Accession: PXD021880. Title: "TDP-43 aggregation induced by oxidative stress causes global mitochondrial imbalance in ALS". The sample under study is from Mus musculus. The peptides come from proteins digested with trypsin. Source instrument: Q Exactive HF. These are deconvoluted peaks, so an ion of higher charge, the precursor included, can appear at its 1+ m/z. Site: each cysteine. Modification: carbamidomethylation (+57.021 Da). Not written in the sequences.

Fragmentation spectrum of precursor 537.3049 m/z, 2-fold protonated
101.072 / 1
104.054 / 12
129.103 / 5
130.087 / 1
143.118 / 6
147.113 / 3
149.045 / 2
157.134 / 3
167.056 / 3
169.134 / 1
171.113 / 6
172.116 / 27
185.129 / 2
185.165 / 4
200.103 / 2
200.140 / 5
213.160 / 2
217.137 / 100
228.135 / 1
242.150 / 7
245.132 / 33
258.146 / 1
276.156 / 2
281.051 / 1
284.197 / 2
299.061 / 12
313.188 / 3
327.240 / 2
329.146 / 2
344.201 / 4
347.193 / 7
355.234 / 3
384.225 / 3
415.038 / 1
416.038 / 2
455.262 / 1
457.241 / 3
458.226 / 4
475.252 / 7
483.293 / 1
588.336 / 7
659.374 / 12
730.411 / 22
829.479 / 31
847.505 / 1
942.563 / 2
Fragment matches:
* 147.113 = y1 +K
* 730.411 = y7
* 829.479 = y8 +V
* 942.563 = y9 +L
* 245.132 = b2 +ML
* 344.201 = b3 +V
* 129.103 = y1-H2O
* 130.087 = y1-NH3
* 217.137 = a2
* 143.118 = int. LG-CO
* 171.113 = int. LG
* 185.165 = int. LV-CO
* 213.160 = int. LV
* 258.146 = int. LGS
* 101.072 = imm. Q
* 104.054 = imm. M
Best hit: MLVPLGSQTK (confidence 0.40); MLPVLGSQTK (confidence 0.30); none of these (confidence 0.30)
Two adjacent residues could be the other way round.